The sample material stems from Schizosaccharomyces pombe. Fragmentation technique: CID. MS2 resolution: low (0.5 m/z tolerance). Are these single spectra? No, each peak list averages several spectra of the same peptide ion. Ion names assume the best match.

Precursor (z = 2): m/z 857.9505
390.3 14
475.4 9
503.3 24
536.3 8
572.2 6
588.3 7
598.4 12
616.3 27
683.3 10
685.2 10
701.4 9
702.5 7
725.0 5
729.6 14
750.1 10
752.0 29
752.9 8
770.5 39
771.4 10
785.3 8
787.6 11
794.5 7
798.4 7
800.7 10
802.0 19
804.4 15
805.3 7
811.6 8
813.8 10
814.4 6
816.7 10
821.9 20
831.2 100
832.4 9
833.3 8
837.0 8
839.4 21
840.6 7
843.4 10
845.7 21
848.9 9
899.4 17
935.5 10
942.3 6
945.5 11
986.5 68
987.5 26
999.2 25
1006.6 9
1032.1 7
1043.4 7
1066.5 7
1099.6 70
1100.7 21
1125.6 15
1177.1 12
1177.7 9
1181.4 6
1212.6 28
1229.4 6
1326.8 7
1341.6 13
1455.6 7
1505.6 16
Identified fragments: 475.4 a4, 503.3 b4, 536.3 y4, 588.3 a5, 598.4 b5-H2O, 616.3 b5, 683.3 y5, 701.4 a6, 729.6 b6, 770.5 y6, 771.4 y6 iso1, 798.4 b7-H2O, 816.7 b7, 848.9 parent-H2O++, 899.4 y7, 945.5 b8, 986.5 y8, 987.5 y8 iso1, 1099.6 y9, 1100.7 y9 iso1, 1212.6 y10, 1326.8 b11, 1341.6 y11, 1455.6 b12
Call: IPYEILSESFFELK
Probability: 99%
Calculated mass: 1713.8865 Da | Intensity explained: 47% | Backbone bonds with an ion: 10 of 13 | Protein: Peroxisomal ATPase pex6 (pex6, O13764) | Location: 538-551 | Species: Schizosaccharomyces pombe